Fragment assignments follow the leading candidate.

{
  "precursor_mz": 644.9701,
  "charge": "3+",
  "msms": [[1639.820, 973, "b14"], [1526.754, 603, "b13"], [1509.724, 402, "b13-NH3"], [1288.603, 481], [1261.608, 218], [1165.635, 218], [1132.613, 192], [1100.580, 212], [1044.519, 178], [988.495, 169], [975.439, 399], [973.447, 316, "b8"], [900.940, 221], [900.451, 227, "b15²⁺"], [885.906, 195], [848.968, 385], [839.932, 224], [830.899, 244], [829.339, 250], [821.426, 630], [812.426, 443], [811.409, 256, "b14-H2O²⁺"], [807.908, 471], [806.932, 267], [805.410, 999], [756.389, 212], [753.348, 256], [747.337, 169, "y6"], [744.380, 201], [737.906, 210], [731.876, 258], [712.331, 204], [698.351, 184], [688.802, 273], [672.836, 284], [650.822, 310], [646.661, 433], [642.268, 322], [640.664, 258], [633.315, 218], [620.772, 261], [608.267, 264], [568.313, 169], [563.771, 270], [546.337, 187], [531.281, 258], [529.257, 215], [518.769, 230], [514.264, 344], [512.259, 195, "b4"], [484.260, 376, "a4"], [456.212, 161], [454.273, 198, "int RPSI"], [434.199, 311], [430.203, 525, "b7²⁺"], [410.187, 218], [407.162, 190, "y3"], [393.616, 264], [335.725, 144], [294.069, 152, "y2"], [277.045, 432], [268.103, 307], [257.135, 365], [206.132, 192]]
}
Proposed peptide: LNFHPSYNVNRPSIC[Carbamidomethyl]D, 90%
Mass error: -3.3 ppm
Share of listed intensity explained: 24%
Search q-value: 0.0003
From protein: Piercer of microtubule wall 1 protein (Pierce1, Q5BN45)
Protein's organism: Mus musculus
Measured neutral mass: 1931.888 Da

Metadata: The sample comes from Mus musculus. Sample details: material: sperm from caudal epididymis; time: 8 weeks old; multiplexed genotypes: Tmem232 knockout and wild type. Digested with trypsin. MS instrument: timsTOF Pro. Where isotope peaks gave a fragment's charge, it was converted to its singly charged m/z.